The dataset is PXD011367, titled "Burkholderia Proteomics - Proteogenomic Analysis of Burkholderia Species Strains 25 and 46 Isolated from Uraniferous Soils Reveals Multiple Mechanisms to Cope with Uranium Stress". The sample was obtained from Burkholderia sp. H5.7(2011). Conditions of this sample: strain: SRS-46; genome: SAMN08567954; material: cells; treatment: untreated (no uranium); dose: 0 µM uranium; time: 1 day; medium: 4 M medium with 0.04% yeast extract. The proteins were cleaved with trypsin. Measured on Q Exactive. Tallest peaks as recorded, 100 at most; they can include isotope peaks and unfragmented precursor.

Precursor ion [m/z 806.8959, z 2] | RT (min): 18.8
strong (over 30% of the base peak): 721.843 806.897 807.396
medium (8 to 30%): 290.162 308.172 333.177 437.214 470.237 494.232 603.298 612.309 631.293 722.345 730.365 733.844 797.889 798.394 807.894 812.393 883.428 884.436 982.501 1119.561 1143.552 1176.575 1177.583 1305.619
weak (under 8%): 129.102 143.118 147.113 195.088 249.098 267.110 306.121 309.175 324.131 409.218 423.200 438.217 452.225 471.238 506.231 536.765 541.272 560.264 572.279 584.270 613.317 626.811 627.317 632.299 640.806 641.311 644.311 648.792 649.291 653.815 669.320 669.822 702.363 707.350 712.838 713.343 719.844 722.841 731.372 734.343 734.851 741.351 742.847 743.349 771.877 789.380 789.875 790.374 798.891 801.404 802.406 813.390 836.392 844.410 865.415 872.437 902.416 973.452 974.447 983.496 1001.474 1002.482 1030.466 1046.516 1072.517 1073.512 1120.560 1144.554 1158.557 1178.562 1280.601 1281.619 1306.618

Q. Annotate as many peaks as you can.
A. 807.396 (precursor²⁺+i), 806.897 (precursor²⁺), 721.843 (y14²⁺), 722.345 (y14²⁺+i), 807.894 (precursor²⁺+2i), 308.172 (b3), 883.428 (y9), 1176.575 (y12), 437.214 (b4), 470.237 (y4), 631.293 (b6), 333.177 (y3), 982.501 (y10), 730.365 (b7), 1305.619 (y13), 797.889 (precursor-H2O²⁺), 1177.583 (y12+i), 798.394 (precursor-H2O²⁺+i), 1143.552 (b12), 290.162 (b3-H2O), 494.232 (b5), 733.844 (b15²⁺), 1119.561 (y11), 603.298 (a6), 812.393 (y8), 612.309 (y6), 884.436 (y9+i), 734.343 (b15²⁺+i), 801.404 (b8), 267.110 (HE internal), 983.496 (y10+i), 669.320 (b14²⁺), 1144.554 (b12+i), 1306.618 (y13+i), 1072.517 (b11), 541.272 (y5), 1120.560 (y11+i), 324.131 (HEG internal), 713.343 (y14-H2O²⁺+i), 632.299 (b6+i), 741.351 (y7), 147.113 (y1), 1001.474 (b10), 452.225 (y4-H2O), 409.218 (a4), 798.891 (precursor-H2O²⁺+2i), 712.838 (y14-H2O²⁺), 195.088 (GH internal), 1002.482 (b10+i), 731.372 (b7+i), 1280.601 (b13), 438.217 (b4+i), 734.851 (b15²⁺+2i), 872.437 (b9), 309.175 (b3+i), 536.765 (b11²⁺), 1073.512 (b11+i), 572.279 (b12²⁺), 306.121 (HEG-H2O internal), 722.841 (y14²⁺+2i), 143.118 (a2), 640.806 (b13²⁺), 471.238 (y4+i), 423.200 (VHEG internal), 641.311 (b13²⁺+i), 865.415 (y9-H2O), 1158.557 (y12-H2O), 644.311 (y13-H2O²⁺), 613.317 (y6+i), 249.098 (HE-H2O internal), 813.390 (y8+i), 129.102 (y1-H2O), 669.822 (b14²⁺+i), 802.406 (b8+i)

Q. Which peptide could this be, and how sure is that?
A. AVHEGHVAAEAAHGEK
Estimated confidence: 99%
Alternatives: -

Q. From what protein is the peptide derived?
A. Dihydrolipoyl dehydrogenase (lpdA, A0AAQ0FEN1, Burkholderia cepacia), residues 449 to 464; the same sequence is also encoded elsewhere (other genes: 16).

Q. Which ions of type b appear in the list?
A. b3, b4, b5, b6, b7, b8, b9, b10, b11, b12, b13, b14 and b15.